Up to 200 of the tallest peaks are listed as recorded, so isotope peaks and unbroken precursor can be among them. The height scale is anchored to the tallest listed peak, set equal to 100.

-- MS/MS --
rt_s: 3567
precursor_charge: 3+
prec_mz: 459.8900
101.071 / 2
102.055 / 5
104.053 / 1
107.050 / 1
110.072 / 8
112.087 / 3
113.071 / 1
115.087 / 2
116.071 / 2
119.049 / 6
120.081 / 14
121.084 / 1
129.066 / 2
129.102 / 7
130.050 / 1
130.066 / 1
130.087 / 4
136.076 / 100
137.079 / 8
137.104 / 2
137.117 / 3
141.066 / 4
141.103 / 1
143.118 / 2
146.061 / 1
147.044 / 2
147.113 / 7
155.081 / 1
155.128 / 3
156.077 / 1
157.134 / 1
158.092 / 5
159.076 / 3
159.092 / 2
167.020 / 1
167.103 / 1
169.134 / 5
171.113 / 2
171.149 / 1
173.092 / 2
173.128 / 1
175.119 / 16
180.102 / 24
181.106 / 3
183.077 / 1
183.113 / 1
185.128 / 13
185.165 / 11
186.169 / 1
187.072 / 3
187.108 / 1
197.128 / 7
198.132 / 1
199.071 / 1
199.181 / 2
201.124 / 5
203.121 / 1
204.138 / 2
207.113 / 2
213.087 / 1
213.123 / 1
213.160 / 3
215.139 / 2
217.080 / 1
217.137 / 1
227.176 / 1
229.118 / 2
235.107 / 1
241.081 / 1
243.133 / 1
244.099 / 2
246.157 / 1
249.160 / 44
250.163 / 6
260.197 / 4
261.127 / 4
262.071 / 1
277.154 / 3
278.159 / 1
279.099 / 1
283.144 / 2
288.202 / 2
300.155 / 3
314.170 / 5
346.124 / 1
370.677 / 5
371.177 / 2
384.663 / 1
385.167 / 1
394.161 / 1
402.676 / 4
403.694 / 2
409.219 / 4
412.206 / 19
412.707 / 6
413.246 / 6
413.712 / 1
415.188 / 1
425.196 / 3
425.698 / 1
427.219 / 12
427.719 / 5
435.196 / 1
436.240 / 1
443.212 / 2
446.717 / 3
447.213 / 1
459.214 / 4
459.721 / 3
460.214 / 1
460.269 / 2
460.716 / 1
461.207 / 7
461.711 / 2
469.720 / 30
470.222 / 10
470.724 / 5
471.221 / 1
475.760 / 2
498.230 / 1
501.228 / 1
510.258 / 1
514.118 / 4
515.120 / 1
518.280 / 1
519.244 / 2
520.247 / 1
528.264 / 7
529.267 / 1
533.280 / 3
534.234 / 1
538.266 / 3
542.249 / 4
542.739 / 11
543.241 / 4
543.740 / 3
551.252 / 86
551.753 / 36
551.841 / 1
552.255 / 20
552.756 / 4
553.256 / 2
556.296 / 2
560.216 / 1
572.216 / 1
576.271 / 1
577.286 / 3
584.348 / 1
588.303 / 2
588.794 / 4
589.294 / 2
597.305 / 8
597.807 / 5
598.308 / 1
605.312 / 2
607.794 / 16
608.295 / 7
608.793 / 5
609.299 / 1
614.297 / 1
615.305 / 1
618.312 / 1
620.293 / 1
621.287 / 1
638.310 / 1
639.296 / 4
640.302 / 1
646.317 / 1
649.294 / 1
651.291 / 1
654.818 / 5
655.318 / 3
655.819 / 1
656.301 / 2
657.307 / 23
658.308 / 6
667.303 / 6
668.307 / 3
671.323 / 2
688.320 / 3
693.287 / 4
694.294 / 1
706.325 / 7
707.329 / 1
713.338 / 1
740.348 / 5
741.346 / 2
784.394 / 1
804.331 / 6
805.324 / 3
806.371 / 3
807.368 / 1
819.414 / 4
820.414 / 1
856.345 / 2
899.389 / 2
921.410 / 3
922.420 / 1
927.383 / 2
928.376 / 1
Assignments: {"175.119": "y1", "246.157": "y2", "409.219": "y3", "538.266": "y4", "667.303": "y5", "412.206": "y6²⁺", "469.720": "y7²⁺", "551.252": "y8²⁺", "607.794": "y9²⁺", "277.154": "b2", "158.092": "y1-NH3", "649.294": "y5-H2O", "403.694": "y6-NH3²⁺", "921.410": "y7-NH3", "542.249": "y8-H2O²⁺", "542.739": "y8-NH3²⁺", "249.160": "a2", "207.113": "YA-CO internal", "235.107": "YA internal", "279.099": "YN[Deamidated] internal", "435.196": "YN[Deamidated]R internal", "102.055": "E immonium", "112.087": "R-NH3 immonium", "136.076": "Y immonium", "137.079": "Y immonium isotope", "250.163": "a2 isotope", "278.159": "b2 isotope", "412.707": "y6²⁺ isotope", "470.222": "y7²⁺ isotope", "470.724": "y7²⁺ 2nd isotope", "471.221": "y7²⁺ 3rd isotope", "543.241": "y8-NH3²⁺ isotope", "543.740": "y8-NH3²⁺ 2nd isotope", "551.753": "y8²⁺ isotope", "552.255": "y8²⁺ 2nd isotope", "552.756": "y8²⁺ 3rd isotope", "608.295": "y9²⁺ isotope", "608.793": "y9²⁺ 2nd isotope", "609.299": "y9²⁺ 3rd isotope", "668.307": "y5 isotope", "922.420": "y7-NH3 isotope"}
Best match: YIYN[Deamidated]REEYAR
Posterior probability: 90%
Competing matches: none in contention
Molecular formula: C62H88N16O20 | Monoisotopic mass: 1376.6361 Da | Protein: HLA class II histocompatibility antigen, DQ beta 1 chain (HLA-DQB1, P01920) | Observed mass: 1376.648 Da | Residues whose order the peaks leave open: none

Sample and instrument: This one is from Homo sapiens. Proteome characterization of gland-confined prostate tumours and adjacent non-malignant prostate tissue from formalin-fixed paraffin-embedded radical prostatectomy specimens. Each sample was quantified against a spiked-in Super-SILAC standard and fractionated by strong anion exchange; this part holds five samples of six fractions each. Conditions of this sample: material: prostate tissue, formalin-fixed paraffin-embedded; method: Super-SILAC spike-in standard, SAX fractionation, Q Exactive; extract: whole cell protein extract, FASP digest. Protein digestion was performed with trypsin. Fragmentation mode: HCD.